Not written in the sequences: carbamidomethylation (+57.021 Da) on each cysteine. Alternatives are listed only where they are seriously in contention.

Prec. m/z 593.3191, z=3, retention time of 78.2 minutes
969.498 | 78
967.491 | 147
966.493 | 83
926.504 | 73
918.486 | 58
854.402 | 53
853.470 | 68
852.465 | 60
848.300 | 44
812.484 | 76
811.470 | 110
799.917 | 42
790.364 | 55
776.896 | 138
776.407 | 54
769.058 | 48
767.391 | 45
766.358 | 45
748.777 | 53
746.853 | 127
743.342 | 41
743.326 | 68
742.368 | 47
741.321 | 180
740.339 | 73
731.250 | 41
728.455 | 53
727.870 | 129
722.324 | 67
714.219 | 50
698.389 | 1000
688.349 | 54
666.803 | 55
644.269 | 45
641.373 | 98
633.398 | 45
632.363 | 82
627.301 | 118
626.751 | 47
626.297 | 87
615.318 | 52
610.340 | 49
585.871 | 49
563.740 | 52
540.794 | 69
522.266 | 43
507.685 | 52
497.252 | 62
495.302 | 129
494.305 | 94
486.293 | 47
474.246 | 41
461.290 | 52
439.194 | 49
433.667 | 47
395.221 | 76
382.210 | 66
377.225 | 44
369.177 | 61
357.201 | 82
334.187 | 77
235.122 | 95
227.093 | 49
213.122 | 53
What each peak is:
- y3, 395.221
- y4, 494.305
- y5, 641.373
- y6, 698.389
- y7, 811.470
- y8, 926.504
- y12++, 727.870
- y13++, 776.407
- b4, 461.290
- b7, 852.465
- b8, 967.491
- b9++, 540.794
- y3-H2O, 377.225
- y13-H2O++, 767.391
- internal PHV, 334.187
- internal PHVY, 497.252
- internal PHVYE, 626.297
- internal PHVYEN[+0.9840], 741.321
Putative peptide: LLPHVYEN[+0.9840]IGFVFTK
Probability: 0.99
Elemental formula: C87H128N18O22
Calculated mass: 1776.9451 Da
Matched intensity: 46%
Backbone bonds with an ion: 9 of 14
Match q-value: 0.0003
Residues the ladder does not order: V5-E7, F13-K15

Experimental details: The sample was prepared from Adineta vaga. Sample details: material: whole animal soluble protein extract. The digestion used trypsin. Spectra from timsTOF Pro.